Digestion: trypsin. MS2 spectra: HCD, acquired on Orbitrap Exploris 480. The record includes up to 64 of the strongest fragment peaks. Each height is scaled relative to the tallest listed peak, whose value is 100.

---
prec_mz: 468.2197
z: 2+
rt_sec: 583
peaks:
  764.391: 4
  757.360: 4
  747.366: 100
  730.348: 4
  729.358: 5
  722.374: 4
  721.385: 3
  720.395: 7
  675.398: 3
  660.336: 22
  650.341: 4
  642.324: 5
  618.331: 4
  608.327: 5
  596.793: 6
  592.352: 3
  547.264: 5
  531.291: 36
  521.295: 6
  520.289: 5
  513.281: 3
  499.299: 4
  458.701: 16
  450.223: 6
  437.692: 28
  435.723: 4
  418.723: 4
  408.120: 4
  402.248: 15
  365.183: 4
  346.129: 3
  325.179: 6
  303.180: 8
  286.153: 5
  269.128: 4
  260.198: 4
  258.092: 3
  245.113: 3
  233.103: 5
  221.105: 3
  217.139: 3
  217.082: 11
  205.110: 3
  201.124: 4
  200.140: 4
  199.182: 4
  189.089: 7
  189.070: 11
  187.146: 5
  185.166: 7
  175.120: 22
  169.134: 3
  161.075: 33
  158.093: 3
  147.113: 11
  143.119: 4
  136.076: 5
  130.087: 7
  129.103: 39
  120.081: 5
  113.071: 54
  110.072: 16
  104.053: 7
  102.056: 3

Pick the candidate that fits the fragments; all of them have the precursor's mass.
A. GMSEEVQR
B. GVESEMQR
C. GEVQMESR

A. b and y ions matched: 7 for A, 2 for B and 1 for C.

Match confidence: 99%
Interpreted peaks: y6+ = 747.37, y4+ = 531.29, a2+ = 161.08, y1+ = 175.12, y5+ = 660.34, y3+ = 402.25, b2+ = 189.07, internal SE = 217.08, y2+ = 303.18, internal SE-CO = 189.09, imm M = 104.05, y5-H2O+ = 642.32, y6-H2O+ = 729.36, y2-NH3+ = 286.15, y6-H2O++ = 365.18, imm E = 102.06, internal SEE = 346.13, b3-H2O+ = 258.09, y1-NH3+ = 158.09, y4-H2O+ = 513.28